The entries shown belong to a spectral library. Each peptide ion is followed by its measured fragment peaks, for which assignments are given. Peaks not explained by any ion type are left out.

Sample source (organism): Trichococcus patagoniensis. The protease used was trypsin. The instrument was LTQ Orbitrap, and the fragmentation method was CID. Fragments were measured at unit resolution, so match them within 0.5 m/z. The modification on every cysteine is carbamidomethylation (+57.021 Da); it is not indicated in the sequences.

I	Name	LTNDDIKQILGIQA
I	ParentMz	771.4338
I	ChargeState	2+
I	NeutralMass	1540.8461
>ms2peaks
* 500.99: 56 "y5"
* 614.34: 32 "y6"
* 655.17: 38 "b6-NH3"
* 662.73: 436 "b12++"
* 671.97: 49 "b6"
* 726.60: 451 "b13++"
* 928.64: 115 "b8"
* 1041.36: 112 "b9"
* 1154.30: 344 "b10"
* 1211.46: 55 "b11"
* 1324.56: 1000 "b12"
Match probability: 99%